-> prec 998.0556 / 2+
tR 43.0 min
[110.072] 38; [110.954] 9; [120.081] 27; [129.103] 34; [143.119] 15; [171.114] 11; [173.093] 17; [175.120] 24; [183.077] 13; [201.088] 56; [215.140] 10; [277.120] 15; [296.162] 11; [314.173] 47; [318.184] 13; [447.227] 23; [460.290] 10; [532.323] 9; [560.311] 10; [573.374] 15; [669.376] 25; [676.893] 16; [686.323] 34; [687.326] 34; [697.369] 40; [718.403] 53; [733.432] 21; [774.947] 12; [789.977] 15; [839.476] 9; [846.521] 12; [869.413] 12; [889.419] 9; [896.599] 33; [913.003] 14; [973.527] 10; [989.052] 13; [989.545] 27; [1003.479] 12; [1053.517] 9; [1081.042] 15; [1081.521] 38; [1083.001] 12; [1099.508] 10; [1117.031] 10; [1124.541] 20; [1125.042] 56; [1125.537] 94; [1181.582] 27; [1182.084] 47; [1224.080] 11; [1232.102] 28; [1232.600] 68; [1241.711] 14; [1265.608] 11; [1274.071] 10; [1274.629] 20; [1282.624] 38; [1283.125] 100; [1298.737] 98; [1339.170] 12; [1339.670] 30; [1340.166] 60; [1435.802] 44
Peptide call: GLFELHGDETPLILTLAR
Estimated confidence: 99%
Modified residues: none; Matched intensity: 35%; Backbone bonds with an ion: 11 of 17; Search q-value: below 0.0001; Organism: Nitratidesulfovibrio vulgaris; Precursor neutral mass: 1994.097 Da
Peak labels: 110.072 = imm(H) | 120.081 = imm(F) | 143.119 = a(2)+ | 171.114 = b(2)+ | 175.120 = y(1)+ | 318.184 = b(3)+ | 447.227 = b(4)+ | 460.290 = y(4)+ | 560.311 = b(5)+ | 573.374 = y(5)+ | 669.376 = a(6)+ | 697.369 = b(6)+ | 718.403 = y(13)++ | 774.947 = y(14)++ | 839.476 = y(15)++ | 869.413 = b(8)+ | 896.599 = y(8)+ | 913.003 = y(16)++ | 989.052 = prec-H2O++ | 989.545 = prec-NH3++ | 1099.508 = b(10)+ | 1241.711 = y(11)+ | 1298.737 = y(12)+ | 1435.802 = y(13)+

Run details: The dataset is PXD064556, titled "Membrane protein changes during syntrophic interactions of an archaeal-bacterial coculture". Species in the dataset: Nitratidesulfovibrio vulgaris str. Hildenborough and Methanococcus maripaludis S2. Sample details: material: whole cells; medium: CCMA medium, anaerobic, 37 °C; time: stationary phase. enzyme=trypsin. Acquisition: HCD on Orbitrap Exploris 480.